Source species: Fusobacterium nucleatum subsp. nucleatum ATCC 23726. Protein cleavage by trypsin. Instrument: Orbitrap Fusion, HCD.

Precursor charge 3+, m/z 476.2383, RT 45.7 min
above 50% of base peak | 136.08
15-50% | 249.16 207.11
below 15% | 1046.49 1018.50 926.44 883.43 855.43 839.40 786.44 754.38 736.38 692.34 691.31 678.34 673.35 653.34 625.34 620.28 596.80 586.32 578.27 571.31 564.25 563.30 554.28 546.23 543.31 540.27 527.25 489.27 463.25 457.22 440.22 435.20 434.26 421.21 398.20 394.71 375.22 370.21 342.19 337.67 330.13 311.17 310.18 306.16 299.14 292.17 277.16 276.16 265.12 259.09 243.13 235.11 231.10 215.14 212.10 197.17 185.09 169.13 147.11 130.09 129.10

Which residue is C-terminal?
Lysine, i.e. K.

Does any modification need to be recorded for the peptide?
Modifications to report: none.

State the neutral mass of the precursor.
Multiplying (m/z − 1.00728) by 3 gives a neutral mass of 1425.693 Da.

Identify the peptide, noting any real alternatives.
AYGQRDPVTEYK (confidence 99%)

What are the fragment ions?
147.11 y1
310.18 y2
540.27 y4
736.38 y6
596.80 y10 2+
398.20 y10 3+
678.34 y11 2+
235.11 b2
691.31 b6
129.10 y1-H2O
130.09 y1-NH3
292.17 y2-H2O
421.21 y3-H2O
207.11 a2
231.10 internal TE
342.19 internal GQR
457.22 internal GQRD
136.08 Imm-Y